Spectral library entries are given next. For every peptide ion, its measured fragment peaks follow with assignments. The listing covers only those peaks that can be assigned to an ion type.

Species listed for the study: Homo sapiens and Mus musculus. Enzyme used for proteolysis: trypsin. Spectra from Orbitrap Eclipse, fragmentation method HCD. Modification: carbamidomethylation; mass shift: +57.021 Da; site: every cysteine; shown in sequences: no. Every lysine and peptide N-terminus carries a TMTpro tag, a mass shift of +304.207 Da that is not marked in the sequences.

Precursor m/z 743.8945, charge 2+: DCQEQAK
	289.0966  136 = int(CQ)
	305.2146  602 = intact tag
	418.1394  100 = int(CQE)
	420.2416  904 = b1
	451.3202  988 = y1
	522.3575  634 = y2
	552.2773  243 = a2
	580.2724  325 = b2
	633.3894  195 = y3-NH3
	650.4163  464 = y3
	680.3359  354 = a3
	708.3308  563 = b3
	779.4583  297 = y4
	809.3790  342 = a4
	837.3729  1000 = b4
	907.5179  129 = y5
	937.4373  292 = a5
	965.4316  969 = b5
	1008.4733  98 = a6
	1036.4685  540 = b6
	1067.5475  386 = y6
Match confidence: 0.99

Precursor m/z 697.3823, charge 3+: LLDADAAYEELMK
	136.0755  804 = immonium Y
	159.0762  31 = int(DA-CO)
	187.0712  103 = int(DA)
	207.1127  86 = int(AY-CO)
	215.1389  41 = int(EL-CO)
	229.1181  24 = int(LD)
	231.0975  31 = int(EE-CO)
	235.1076  54 = int(AY)
	241.0818  87 = int(EE-H2O)
	243.1337  23 = int(EL)
	258.1083  36 = int(ADA)
	259.0924  130 = int(EE)
	265.1181  145 = int(YE-CO)
	293.1132  239 = int(YE)
	302.0983  118 = int(DAD)
	305.2145  113 = intact tag
	390.3037  62 = a1
	415.1828  30 = int(LDAD)
	418.2986  357 = b1
	422.1559  69 = int(YEE)
	451.3201  798 = y1
	531.3828  309 = b2
	582.3607  717 = y2
	646.4096  657 = b3
	695.4448  208 = y3
	717.4466  163 = b4
	806.4752  29 = y4-H2O
	814.4621  28 = b5-H2O
	824.4871  95 = y4
	832.4736  1000 = b5
	875.5154  36 = a6
	903.5101  542 = b6
	935.5157  25 = y5-H2O
	946.5516  66 = a7
	953.5289  59 = y5
	956.5377  32 = b7-H2O
	974.5473  884 = b7
	1137.6104  54 = b8
	1266.6509  31 = b9
Match confidence: 0.99

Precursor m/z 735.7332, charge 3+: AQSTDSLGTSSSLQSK
	159.0762  60 = int(GT)
	171.0762  121 = int(ST-H2O)
	173.1283  136 = int(SL-CO)
	189.0868  45 = int(ST)
	201.1231  59 = int(SL)
	203.0661  44 = int(DS)
	242.1498  47 = int(LQ)
	286.1032  88 = int(STD-H2O)
	304.1137  53 = int(STD)
	305.2143  148 = intact tag
	324.7037  95 = y3-H2O^2
	348.2565  53 = a1
	376.2515  304 = b1
	451.3199  557 = y1
	504.3101  485 = b2
	520.3417  45 = y2-H2O
	538.3520  1000 = y2
	573.3316  89 = b3-H2O
	591.3423  285 = b3
	648.3998  103 = y3-H2O
	649.3842  294 = y3-NH3
	666.4107  476 = y3
	674.3787  70 = b4-H2O
	692.3900  159 = b4
	779.4942  177 = y4
	807.4164  600 = b5
	866.4544  77 = a6
	866.5260  115 = y5
	876.4377  576 = b6-H2O
	894.4481  887 = b6
	953.5580  84 = y6
	979.5372  107 = a7
	989.5216  158 = b7-H2O
	1007.5320  304 = b7
	1040.5901  55 = y7
	1064.5537  260 = b8
	1165.6010  46 = b9
Match confidence: 0.99

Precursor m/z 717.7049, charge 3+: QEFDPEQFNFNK
	120.0808  286 = immonium F
	185.0922  43 = int(DP-CO)
	199.1079  119 = int(PE-CO)
	213.0872  22 = int(DP)
	227.1028  176 = int(PE)
	234.1239  53 = int(FN-CO)
	235.1080  24 = int(FD-CO)
	262.1188  50 = int(FN)
	263.1028  31 = int(FD)
	305.2147  161 = intact tag
	337.1511  38 = int(PEQ-H2O)
	342.1295  25 = int(DPE)
	355.1615  176 = int(PEQ)
	405.2784  47 = a1
	433.2733  208 = b1
	451.3203  249 = y1
	470.1894  19 = int(DPEQ)
	502.2299  18 = int(PEQF)
	534.3213  55 = a2
	548.3369  47 = y2-NH3
	562.3160  255 = b2
	565.3631  289 = y2
	681.3890  52 = a3
	709.3840  149 = b3
	712.4312  156 = y3
	806.3995  60 = b4-H2O
	807.3857  22 = b4-NH3
	809.4474  41 = y4-NH3
	824.4108  1000 = b4
	826.4744  98 = y4
	921.4627  18 = b5
	956.5172  19 = y5-NH3
	973.5397  38 = y5
	1022.5098  53 = a6
	1050.5060  151 = b6
	1178.5651  56 = b7
Match confidence: 0.99

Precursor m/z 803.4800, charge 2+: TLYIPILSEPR
	136.0756  52 = immonium Y
	158.0923  60 = y1-NH3
	175.1189  237 = y1
	183.1492  128 = int(IP-CO)
	211.1440  164 = int(IP)
	254.1611  40 = y2-H2O
	255.1452  304 = y2-NH3
	272.1718  1000 = y2
	277.1546  39 = int(LY)
	305.2145  83 = intact tag
	324.2284  109 = int(IPI)
	378.2674  50 = a1
	406.2624  208 = b1
	411.2603  36 = int(PILS)
	488.2466  55 = y4
	491.3514  38 = a2
	501.3361  32 = b2-H2O
	519.3466  249 = b2
	540.3031  74 = int(PILSE)
	601.3307  49 = y5
	654.4148  127 = a3
	682.4094  534 = b3
	767.4976  67 = a4
	794.4400  60 = y7-NH3
	795.4931  409 = b4
	811.4667  358 = y7
	924.5494  85 = y8
	1005.6302  42 = b6
	1087.6136  127 = y9
	1200.6970  138 = y10
Match confidence: 0.99